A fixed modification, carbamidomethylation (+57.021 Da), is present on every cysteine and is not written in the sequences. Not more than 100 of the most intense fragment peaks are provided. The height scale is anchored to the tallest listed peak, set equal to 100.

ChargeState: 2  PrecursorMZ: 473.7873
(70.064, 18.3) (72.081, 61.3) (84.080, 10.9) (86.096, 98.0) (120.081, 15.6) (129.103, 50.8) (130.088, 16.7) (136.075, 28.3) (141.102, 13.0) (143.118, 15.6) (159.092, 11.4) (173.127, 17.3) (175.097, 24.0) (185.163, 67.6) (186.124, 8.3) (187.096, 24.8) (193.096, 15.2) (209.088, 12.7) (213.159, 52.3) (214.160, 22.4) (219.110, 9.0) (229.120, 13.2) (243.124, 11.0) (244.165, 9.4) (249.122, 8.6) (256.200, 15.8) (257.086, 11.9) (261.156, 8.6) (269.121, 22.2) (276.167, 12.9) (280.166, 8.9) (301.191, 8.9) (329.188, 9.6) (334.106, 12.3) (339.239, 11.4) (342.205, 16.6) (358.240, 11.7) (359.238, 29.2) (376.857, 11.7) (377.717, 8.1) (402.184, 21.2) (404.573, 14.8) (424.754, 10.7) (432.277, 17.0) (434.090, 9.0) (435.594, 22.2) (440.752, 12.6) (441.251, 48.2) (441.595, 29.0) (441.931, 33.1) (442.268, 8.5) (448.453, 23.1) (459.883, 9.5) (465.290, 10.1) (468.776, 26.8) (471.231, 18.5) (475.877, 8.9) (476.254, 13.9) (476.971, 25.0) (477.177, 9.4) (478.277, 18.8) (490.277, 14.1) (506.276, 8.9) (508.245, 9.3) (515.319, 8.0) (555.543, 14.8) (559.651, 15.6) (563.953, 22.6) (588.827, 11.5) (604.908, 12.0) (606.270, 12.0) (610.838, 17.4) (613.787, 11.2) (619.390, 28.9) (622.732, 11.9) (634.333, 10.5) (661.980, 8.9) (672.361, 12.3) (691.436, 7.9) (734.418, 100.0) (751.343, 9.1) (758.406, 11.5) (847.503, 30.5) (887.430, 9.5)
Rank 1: VLDFLLAR, probable
Theoretical neutral mass: 945.5648 Da | Precursor error: -5.0 ppm | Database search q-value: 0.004 | Protein: 3-oxoadipate enol-lactonase (pcaD, A0ABR6V8T2) | Residues: 256-263 | Precursor neutral mass: 945.560 Da | Order not fixed by the main ion series: F4-L5, L6-R8
Fragment assignments:
immonium V	72.081
immonium L/I	86.096
immonium F	120.081
a2	185.163
b2	213.159
y3	359.238
y5	619.390
y6	734.418
y7	847.503

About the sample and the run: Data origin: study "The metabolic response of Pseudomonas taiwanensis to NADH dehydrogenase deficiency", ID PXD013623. Organism of origin: Pseudomonas taiwanensis. Sample details: strain: VLB120; material: cells. Proteins were proteolysed with trypsin. MS/MS acquired on 6550 iFunnel Q-TOF LC/MS.